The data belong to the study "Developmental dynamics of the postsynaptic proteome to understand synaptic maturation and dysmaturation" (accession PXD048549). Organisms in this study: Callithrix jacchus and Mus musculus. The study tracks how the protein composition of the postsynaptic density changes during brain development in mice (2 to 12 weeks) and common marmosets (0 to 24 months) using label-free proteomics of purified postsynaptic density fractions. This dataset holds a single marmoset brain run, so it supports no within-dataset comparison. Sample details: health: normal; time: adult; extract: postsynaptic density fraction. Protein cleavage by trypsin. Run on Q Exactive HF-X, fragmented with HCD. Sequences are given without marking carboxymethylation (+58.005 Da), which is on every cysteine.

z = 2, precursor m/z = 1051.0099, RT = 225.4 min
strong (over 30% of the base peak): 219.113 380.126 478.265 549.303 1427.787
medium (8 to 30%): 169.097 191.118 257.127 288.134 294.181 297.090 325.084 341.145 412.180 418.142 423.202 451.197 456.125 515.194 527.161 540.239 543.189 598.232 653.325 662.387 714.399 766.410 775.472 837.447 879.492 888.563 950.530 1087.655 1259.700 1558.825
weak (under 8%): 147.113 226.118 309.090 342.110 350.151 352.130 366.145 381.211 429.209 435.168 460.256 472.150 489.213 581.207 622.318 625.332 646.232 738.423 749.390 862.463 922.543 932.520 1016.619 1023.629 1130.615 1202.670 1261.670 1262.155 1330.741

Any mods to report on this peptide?
The answer is no.

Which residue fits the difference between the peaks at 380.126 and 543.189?
The step is 163.063; tyrosine (Y) has residue mass 163.063 and matches it.

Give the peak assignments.
- 147.113: y1
- 294.181: y2
- 381.211: y3
- 478.265: y4
- 549.303: y5
- 662.387: y6
- 775.472: y7
- 888.563: y8
- 1016.619: y9
- 1087.655: y10
- 1202.670: y11
- 1259.700: y12
- 1330.741: y13
- 1427.787: y14
- 714.399: y14²⁺
- 1558.825: y15
- 219.113: b2
- 380.126: b3
- 543.189: b4
- 460.256: y4-H2O
- 191.118: a2
- 352.130: a3
- 515.194: a4
- 169.097: int PA
- 226.118: int PAG
- 297.090: int CY-CO
- 309.090: int FC
- 325.084: int CY
- 341.145: int PAGD
- 412.180: int PAGDA
- 456.125: int CYM
- 472.150: int FCY
- 540.239: int PAGDAQ

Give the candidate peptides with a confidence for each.
AFCYMPAGDAQLLLAPSFK
Confidence: 99%

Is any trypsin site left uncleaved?
No.